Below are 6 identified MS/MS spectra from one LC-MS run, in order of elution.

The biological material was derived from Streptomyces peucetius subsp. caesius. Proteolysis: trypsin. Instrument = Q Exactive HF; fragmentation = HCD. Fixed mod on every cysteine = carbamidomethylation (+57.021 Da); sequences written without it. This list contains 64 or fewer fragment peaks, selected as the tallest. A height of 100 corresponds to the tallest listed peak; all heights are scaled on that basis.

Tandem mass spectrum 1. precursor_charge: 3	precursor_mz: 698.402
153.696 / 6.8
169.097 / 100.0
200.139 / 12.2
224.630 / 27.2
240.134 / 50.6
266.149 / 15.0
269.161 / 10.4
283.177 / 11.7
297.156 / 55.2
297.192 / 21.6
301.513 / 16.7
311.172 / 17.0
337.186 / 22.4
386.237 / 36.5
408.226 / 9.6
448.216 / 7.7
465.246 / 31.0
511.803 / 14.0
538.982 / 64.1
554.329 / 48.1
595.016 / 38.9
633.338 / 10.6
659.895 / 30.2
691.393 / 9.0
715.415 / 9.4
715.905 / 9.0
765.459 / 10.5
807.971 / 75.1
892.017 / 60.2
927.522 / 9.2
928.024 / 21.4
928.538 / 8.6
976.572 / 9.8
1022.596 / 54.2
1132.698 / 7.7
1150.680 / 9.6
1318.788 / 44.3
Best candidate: AAPAPAPAQPAKPAATKPAPAAK - highly likely, 90%
Backbone bonds with an ion: 9 of 22 | Stretches of unproven order: A1-P3, P7-Q9, P10-A11, P13-K17, P18-A19, P20-K23
Ion assignments:
- 169.097: int(AP)
- 200.139: y2-H2O
- 240.134: b3
- 266.149: int(PAP)
- 283.177: a4
- 297.156: int(PAQ)
- 297.192: int(PAK)
- 311.172: b4
- 337.186: int(APAP)
- 386.237: y4
- 408.226: b5
- 465.246: int(PAPAQ)
- 511.803: y11^2+
- 554.329: y6
- 659.895: y14^2+
- 715.415: y15-NH3^2+
- 765.459: y8-H2O
- 807.971: y17^2+
- 892.017: y19^2+
- 927.522: y20^2+
- 1022.596: y11
- 1132.698: y12-H2O
- 1150.680: y12
- 1318.788: y14

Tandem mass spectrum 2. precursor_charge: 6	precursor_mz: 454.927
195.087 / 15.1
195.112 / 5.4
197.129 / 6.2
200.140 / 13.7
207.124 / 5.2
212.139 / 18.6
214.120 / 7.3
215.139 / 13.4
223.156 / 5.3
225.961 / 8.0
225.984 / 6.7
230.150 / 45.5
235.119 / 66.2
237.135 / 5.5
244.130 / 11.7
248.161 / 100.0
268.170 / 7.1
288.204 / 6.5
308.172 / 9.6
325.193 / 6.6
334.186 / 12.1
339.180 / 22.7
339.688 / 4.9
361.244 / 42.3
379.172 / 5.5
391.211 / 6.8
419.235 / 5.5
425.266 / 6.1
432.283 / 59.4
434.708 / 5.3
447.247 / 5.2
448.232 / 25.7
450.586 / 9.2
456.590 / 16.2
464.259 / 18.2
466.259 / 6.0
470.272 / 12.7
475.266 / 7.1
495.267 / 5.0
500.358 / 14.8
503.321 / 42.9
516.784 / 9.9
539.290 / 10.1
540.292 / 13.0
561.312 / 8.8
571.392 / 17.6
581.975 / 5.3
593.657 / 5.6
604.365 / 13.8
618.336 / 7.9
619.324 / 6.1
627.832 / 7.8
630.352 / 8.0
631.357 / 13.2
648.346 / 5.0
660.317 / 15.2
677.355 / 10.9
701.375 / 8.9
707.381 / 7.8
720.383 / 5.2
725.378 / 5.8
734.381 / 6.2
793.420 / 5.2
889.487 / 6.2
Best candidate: TKPHVNIGTIGHIDHGKTTLTAAITK - highly likely, 90%
Backbone bonds with an ion: 9 of 25 | Protein match: Elongation factor Tu (tuf, A0ABY6ICY7) | Protein's organism: Streptomyces peucetius | Stretches of unproven order: T1-K2, P3-H4, V5-H12, I13-D14, H15-L20, T25-K26
Ion assignments:
- 212.139: b2-H2O
- 230.150: b2
- 244.130: int(TAA)
- 248.161: y2
- 308.172: int(IGH)
- 334.186: int(PHV)
- 361.244: y3
- 419.235: b12^3+
- 432.283: y4
- 448.232: int(PHVN)
- 464.259: b4
- 466.259: b9-NH3^2+
- 495.267: b14^3+
- 503.321: y5
- 561.312: int(PHVNI)
- 604.365: y6
- 618.336: int(PHVNIG)

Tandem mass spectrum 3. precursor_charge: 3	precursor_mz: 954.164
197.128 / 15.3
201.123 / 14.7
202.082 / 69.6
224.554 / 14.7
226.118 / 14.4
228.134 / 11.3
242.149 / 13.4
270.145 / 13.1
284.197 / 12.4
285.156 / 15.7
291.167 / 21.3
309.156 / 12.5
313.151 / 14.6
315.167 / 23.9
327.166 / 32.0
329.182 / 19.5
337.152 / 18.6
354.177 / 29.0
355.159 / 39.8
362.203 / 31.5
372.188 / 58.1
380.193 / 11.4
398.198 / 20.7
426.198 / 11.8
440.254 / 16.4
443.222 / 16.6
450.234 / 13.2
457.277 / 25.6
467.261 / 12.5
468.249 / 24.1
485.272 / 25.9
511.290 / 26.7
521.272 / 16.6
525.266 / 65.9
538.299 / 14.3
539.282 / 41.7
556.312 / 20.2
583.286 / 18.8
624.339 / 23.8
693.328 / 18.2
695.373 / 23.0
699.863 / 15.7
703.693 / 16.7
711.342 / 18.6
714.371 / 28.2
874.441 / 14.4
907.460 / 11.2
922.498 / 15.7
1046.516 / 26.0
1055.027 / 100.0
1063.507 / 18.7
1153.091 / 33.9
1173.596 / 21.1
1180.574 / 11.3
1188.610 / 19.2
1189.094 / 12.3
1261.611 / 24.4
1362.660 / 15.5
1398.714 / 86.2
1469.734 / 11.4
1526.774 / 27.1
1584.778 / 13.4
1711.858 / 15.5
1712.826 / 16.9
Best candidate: SNLGIAPVPAGTAGQGAPQGGHNLAVYAGSK - almost certain, 99%
Backbone bonds with an ion: 16 of 30 | Stretches of unproven order: S1-N2, P7-V8, P9-A13, G14-Q15, G16-A17, P18-Q19, G20-H22, N23-L24, G29-K31
Ion assignments:
- 197.128: int(PV)
- 202.082: b2
- 226.118: int(PQ)
- 228.134: int(NL)
- 242.149: int(GIA)
- 284.197: int(LGI)
- 285.156: int(NLG)
- 291.167: y3
- 315.167: b3
- 327.166: int(PAGT)
- 354.177: b4-H2O
- 355.159: b4-NH3
- 362.203: y4
- 372.188: b4
- 457.277: a5
- 467.261: b5-H2O
- 468.249: b5-NH3
- 485.272: b5
- 521.272: y10-H2O^2+
- 525.266: y5
- 538.299: b6-H2O
- 539.282: b6-NH3
- 556.312: b6
- 624.339: y6
- 695.373: y7
- 699.863: y14^2+
- 922.498: y9
- 1046.516: y23-NH3^2+
- 1055.027: y23^2+
- 1153.091: y25^2+
- 1173.596: y12
- 1188.610: y26^2+
- 1398.714: y14
- 1526.774: y16
- 1711.858: y18

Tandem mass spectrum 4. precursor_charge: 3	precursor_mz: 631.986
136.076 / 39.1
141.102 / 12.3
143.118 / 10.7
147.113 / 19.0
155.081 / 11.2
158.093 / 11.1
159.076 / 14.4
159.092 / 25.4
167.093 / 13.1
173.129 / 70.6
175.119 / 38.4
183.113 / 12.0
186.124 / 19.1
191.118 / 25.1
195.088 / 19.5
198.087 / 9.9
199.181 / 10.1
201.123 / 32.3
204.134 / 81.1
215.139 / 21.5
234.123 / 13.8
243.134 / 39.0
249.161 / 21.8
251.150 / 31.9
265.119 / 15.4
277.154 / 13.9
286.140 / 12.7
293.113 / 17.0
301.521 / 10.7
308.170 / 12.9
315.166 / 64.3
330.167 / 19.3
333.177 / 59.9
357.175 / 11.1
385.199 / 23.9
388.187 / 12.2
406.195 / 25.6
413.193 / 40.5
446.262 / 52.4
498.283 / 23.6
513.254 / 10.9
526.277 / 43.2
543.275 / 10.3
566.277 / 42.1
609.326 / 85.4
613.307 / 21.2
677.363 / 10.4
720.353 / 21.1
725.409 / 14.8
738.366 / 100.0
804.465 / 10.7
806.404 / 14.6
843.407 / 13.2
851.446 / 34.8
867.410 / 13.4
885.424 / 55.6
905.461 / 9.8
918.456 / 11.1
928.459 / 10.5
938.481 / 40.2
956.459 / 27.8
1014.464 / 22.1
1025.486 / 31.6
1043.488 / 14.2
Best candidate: AFGHISTGGGASLEYLEGK - almost certain, 99%
Backbone bonds with an ion: 12 of 18 | Protein match: Phosphoglycerate kinase (pgk, A0ABY6I3F0) | Protein's organism: Streptomyces peucetius | Stretches of unproven order: A1-H4, T7-G10
Ion assignments:
- 136.076: imm Y
- 147.113: y1
- 159.076: int(TG)
- 167.093: y3^2+
- 173.129: int(IS-CO)
- 183.113: int(IS-H2O)
- 186.124: y2-H2O
- 191.118: a2
- 195.088: int(GH)
- 201.123: int(IS)
- 204.134: y2
- 215.139: int(LE-CO)
- 243.134: int(LE)
- 249.161: int(YL-CO)
- 251.150: int(HI)
- 265.119: int(EY-CO)
- 277.154: int(YL)
- 293.113: int(EY)
- 308.170: int(GHI)
- 315.166: y3-H2O
- 330.167: int(SLE)
- 333.177: y3
- 385.199: a4
- 388.187: int(LEY-H2O)
- 406.195: int(LEY)
- 413.193: b4
- 446.262: y4
- 498.283: a5
- 526.277: b5
- 609.326: y5
- 613.307: b6
- 720.353: y6-H2O
- 738.366: y6
- 851.446: y7
- 867.410: b10-H2O
- 885.424: b10
- 928.459: a11
- 938.481: y8
- 956.459: b11
- 1025.486: b12-H2O
- 1043.488: b12

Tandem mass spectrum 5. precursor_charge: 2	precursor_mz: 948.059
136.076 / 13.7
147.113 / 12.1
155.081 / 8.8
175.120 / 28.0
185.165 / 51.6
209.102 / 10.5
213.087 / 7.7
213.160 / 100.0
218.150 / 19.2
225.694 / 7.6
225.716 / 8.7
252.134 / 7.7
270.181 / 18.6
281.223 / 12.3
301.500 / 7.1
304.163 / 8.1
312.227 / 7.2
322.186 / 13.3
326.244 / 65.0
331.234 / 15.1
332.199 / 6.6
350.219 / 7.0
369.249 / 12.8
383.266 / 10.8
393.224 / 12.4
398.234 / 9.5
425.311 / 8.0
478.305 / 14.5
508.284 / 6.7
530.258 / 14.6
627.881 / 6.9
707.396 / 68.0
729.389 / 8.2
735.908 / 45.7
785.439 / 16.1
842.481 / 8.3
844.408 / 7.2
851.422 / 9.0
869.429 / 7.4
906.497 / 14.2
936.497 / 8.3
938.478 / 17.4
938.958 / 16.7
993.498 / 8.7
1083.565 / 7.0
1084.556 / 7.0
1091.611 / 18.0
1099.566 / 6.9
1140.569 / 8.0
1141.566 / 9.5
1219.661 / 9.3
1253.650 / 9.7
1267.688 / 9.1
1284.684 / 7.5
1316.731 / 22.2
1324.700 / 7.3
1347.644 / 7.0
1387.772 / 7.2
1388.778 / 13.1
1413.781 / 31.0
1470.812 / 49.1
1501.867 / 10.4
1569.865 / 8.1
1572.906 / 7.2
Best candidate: IVLVGPPGAGKGTQAAFLAK - almost certain, 99%
Backbone bonds with an ion: 11 of 19 | Protein match: Adenylate kinase (adk, A0ABY6IA72) | Protein's organism: Streptomyces peucetius | Stretches of unproven order: I1-V2, P7-A9, G10-K11, G12-A16
Ion assignments:
- 147.113: y1
- 155.081: int(GP)
- 185.165: a2
- 213.160: b2
- 218.150: y2
- 252.134: int(GPP)
- 270.181: int(LVG)
- 312.227: int(VLV)
- 326.244: b3
- 331.234: y3
- 332.199: int(AFL)
- 369.249: int(VLVG)
- 425.311: b4
- 478.305: y4
- 508.284: int(PPGAGK)
- 707.396: y15^2+
- 735.908: y16^2+
- 785.439: y17^2+
- 906.497: y9
- 1091.611: y11
- 1316.731: y14
- 1413.781: y15
- 1470.812: y16
- 1569.865: y17

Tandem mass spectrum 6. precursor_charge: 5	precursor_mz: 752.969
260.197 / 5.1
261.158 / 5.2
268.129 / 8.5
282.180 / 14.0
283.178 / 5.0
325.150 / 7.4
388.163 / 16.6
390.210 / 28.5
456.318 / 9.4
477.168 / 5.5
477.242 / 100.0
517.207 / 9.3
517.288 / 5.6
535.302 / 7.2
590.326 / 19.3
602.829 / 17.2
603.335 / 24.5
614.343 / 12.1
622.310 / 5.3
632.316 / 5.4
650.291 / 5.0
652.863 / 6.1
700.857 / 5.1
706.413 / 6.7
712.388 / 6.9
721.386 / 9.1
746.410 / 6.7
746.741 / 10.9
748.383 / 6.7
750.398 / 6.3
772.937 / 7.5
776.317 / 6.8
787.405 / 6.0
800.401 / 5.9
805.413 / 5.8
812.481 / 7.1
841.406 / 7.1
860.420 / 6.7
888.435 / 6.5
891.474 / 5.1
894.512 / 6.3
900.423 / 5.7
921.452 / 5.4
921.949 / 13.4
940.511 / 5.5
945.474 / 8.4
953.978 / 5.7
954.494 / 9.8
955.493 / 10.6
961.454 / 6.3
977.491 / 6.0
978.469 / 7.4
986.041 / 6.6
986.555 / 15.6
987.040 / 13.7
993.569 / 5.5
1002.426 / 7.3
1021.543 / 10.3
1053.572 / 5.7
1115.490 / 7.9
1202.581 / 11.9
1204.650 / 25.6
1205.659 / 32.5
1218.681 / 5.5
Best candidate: SHYETTGPELWDQTDGRITHFVAGVGTGGTISGTGR - highly likely, 90%
Backbone bonds with an ion: 12 of 35 | Protein match: Cystathionine beta-synthase (OGH68_14155, A0ABY6I955) | Protein's organism: Streptomyces peucetius | Stretches of unproven order: S1-Y3, T5-G7, P8-E9, W11-T19, H20-G24, V25-T27, G29-T30, G33-R36
Ion assignments:
- 388.163: b3
- 390.210: y4
- 477.242: y5
- 517.207: b4
- 590.326: y6
- 748.383: y8
- 776.317: b7
- 787.405: y17^2+
- 805.413: y9
- 900.423: b24^3+
- 945.474: y11-H2O
- 1002.426: b9
- 1115.490: b10